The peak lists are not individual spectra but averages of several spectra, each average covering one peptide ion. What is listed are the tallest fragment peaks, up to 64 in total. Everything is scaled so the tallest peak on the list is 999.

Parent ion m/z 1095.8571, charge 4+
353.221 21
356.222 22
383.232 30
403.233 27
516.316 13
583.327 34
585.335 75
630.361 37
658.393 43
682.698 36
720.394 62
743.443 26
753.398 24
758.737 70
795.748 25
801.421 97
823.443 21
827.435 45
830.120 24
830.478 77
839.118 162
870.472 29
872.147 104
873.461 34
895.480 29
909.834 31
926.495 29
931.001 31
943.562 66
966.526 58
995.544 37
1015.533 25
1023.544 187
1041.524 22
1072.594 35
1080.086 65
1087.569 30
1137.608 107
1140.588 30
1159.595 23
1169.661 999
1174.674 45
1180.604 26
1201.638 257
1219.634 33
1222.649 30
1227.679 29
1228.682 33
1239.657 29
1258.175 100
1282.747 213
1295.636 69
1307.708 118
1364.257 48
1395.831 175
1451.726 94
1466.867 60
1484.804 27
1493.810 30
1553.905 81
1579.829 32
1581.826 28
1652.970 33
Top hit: TSVLTRPDFYDGVKPIAAN(deam)IDQIVIVSAILPELSLNIIDR
ID confidence: 55%
Other possibilities: TSVLTRPDFYDGVKPIAANIDQ(deam)IVIVSAILPELSLNIIDR (45%)
The doubt is over which residue is modified.
Organism: Escherichia coli
Identified fragments (first sequence):
353.221 21 internal PIAA
356.222 22 n/a
383.232 30 b4-H2O+
403.233 27 y3+
516.316 13 y4+
583.327 34 n/a
585.335 75 y10++
630.361 37 y5+
658.393 43 b6+
682.698 36 n/a
720.394 62 n/a
743.443 26 y6+
753.398 24 n/a
758.737 70 n/a
795.748 25 n/a
801.421 97 n/a
823.443 21 n/a
827.435 45 n/a
830.120 24 n/a
830.478 77 y7+
839.118 162 n/a
870.472 29 b8+
872.147 104 n/a
873.461 34 n/a
895.480 29 b16++
909.834 31 n/a
926.495 29 n/a
931.001 31 b17++
943.562 66 y8+
966.526 58 b18++
995.544 37 n/a
1015.533 25 b19-NH3++
1023.544 187 n/a
1041.524 22 n/a
1072.594 35 n/a
1080.086 65 n/a
1087.569 30 n/a
1137.608 107 n/a
1140.588 30 n/a
1159.595 23 n/a
1169.661 999 y10+
1174.674 45 n/a
1180.604 26 b10+
1201.638 257 n/a
1219.634 33 n/a
1222.649 30 n/a
1227.679 29 n/a
1228.682 33 n/a
1239.657 29 n/a
1258.175 100 n/a
1282.747 213 y11+
1295.636 69 b11+
1307.708 118 n/a
1364.257 48 n/a
1395.831 175 y12+
1451.726 94 b13+
1466.867 60 y13+
1484.804 27 b28-NH3++
1493.810 30 n/a
1553.905 81 y14+
1579.829 32 b14+
1581.826 28 n/a
1652.970 33 y15+

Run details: Taxonomy: Escherichia coli. The peptide ions were fragmented by HCD.